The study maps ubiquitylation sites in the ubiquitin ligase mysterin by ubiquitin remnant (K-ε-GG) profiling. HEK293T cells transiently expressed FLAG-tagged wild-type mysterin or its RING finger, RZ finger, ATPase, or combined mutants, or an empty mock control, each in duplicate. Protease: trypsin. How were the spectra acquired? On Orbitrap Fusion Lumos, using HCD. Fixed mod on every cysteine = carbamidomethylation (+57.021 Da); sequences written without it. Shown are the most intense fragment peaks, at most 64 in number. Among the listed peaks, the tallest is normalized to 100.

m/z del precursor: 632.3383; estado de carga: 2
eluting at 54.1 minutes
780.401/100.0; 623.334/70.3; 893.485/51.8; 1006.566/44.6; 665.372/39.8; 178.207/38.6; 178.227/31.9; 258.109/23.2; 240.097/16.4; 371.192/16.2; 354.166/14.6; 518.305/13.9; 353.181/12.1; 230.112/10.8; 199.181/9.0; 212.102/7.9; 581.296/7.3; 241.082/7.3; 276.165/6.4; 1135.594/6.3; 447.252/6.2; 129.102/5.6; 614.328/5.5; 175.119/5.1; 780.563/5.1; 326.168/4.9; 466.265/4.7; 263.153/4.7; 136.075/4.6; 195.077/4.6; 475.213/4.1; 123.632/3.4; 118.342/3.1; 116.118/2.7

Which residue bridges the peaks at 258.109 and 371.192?
The gap is 113.083, which matches leucine or isoleucine (L/I), residue mass 113.084.

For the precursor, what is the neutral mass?
Neutral mass = 2 × (m/z − 1.00728) = 1262.662 Da.

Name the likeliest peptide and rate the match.
QELIDFK[+114.0429]TR
Estimated confidence: 99%

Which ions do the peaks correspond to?
175.12 -> y1; 230.11 -> a2; 240.10 -> b2-H2O; 241.08 -> b2-NH3; 258.11 -> b2; 276.17 -> y2; 353.18 -> b3-H2O; 354.17 -> b3-NH3; 371.19 -> b3; 447.25 -> y6(2+); 466.27 -> b4-H2O; 518.31 -> y3; 581.30 -> b5-H2O; 623.33 -> prec-H2O(2+); 665.37 -> y4; 780.40 -> y5; 893.49 -> y6; 1006.57 -> y7; 1135.59 -> y8

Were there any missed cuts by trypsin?
Missed sites: 0.

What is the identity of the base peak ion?
The identity of the m/z 780.401 peak is y5: the last 5 residues (DFKTR), charge 1+.

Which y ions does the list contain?
y1, y2, y3, y4, y5, y6, y7 and y8.